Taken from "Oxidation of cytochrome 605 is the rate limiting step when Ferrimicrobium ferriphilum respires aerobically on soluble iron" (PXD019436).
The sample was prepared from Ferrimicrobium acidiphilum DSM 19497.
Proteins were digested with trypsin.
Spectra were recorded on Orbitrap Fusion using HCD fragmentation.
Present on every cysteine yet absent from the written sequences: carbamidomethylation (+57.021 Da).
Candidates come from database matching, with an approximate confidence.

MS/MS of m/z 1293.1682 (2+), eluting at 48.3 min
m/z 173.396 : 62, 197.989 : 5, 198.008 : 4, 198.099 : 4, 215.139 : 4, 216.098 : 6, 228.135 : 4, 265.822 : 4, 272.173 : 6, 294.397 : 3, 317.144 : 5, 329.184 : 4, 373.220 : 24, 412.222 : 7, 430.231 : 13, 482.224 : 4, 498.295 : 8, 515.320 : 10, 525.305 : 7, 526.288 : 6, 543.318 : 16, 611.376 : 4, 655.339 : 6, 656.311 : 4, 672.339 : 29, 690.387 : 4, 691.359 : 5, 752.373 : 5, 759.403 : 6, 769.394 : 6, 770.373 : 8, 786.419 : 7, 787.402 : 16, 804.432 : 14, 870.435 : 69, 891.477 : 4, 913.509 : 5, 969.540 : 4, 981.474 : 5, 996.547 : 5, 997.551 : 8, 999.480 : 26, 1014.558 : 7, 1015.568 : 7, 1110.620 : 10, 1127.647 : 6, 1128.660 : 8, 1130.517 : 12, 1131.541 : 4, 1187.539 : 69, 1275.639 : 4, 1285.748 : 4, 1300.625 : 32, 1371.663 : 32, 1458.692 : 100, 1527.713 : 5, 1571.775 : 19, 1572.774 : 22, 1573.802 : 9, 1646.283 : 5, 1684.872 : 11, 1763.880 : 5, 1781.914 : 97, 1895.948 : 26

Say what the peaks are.
ion	m/z
y2 +PR	272.173
y3 +T	373.220
y6 +PSD	672.339
y8 +PT	870.435
y9 +E	999.480
y10 +M	1130.517
y11 +G	1187.539
y12 +L	1300.625
y13 +A	1371.663
y14 +S	1458.692
y15 +I	1571.775
y16 +L	1684.872
y17 +P	1781.914
y18 +N	1895.948
b2 +LT	215.139
b4 +TN	430.231
b5 +I	543.318
b6 +F	690.387
b7 +N	804.432
b9 +PL	1014.558
b10 +I	1127.647
y9-H2O	981.474
b4-H2O	412.222
b5-H2O	525.305
b5-NH3	526.288
b7-H2O	786.419
b7-NH3	787.402
b9-H2O	996.547
b10-NH3	1110.620
a5	515.320
internal TN	216.098
internal NI	228.135
internal TTN	317.144
internal TNI	329.184
b9 iso1	1015.568
b10 iso1	1128.660
y15 iso1	1572.774

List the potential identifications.
#1 LTTNIFNPLISALGMEPTPSDTPR (99%)